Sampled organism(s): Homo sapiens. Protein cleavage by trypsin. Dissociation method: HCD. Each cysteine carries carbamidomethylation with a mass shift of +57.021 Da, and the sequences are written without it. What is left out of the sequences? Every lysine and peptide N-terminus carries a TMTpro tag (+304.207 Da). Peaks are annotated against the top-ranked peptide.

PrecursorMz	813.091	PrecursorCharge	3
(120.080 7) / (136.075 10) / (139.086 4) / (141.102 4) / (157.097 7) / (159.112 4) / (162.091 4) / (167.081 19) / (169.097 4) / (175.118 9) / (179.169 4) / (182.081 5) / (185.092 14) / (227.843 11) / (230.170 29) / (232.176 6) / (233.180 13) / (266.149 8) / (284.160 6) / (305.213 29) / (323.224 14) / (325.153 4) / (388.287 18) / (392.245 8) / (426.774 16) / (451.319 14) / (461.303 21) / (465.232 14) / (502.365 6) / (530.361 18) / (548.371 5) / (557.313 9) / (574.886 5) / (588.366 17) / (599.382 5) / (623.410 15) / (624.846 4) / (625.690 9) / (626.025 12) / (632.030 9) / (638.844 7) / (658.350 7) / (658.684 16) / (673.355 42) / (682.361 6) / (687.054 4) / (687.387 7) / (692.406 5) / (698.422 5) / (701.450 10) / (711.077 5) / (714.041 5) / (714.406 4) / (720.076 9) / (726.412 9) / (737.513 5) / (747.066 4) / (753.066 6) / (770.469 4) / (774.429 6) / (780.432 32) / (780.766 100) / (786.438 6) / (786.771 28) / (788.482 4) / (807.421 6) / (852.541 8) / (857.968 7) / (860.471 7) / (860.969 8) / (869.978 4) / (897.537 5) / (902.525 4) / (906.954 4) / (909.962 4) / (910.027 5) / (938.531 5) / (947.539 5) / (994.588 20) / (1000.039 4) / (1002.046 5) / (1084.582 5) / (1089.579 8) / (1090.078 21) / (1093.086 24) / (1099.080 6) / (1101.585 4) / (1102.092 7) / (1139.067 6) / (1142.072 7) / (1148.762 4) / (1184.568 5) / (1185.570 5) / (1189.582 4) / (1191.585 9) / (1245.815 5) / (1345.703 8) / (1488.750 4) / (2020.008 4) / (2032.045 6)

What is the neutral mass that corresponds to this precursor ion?
2436.251 Da, from (m/z − 1.00728) × 3.

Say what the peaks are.
182.081 = y1 +Y, 465.232 = y4 +PSV, 897.537 = y5 +K, 994.588 = y6 +P, 737.513 = b1 +K, 852.541 = b2 +D, 426.774 = b2 2+, 557.313 = b4 2+ +TC, 638.844 = b5 2+ +Y, 1345.703 = b6-H3PO4, 673.355 = b6-H3PO4 2+, 780.432 = precursor-H3PO4 3+, 807.421 = precursor-NH3 3+, 136.075 = immonium Y, 305.213 = intact tag

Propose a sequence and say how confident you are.
KDTCYS[Phospho]PKPSVY [0.99]

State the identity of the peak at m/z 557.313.
m/z 557.313 is labelled b4 2+, which refers to the first 4 residues (KDTC), charge 2+.

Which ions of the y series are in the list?
y1, y4, y5 and y6.

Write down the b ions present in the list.
b1, b2, b4 and b5.

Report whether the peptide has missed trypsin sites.
The peptide has 1, after K1.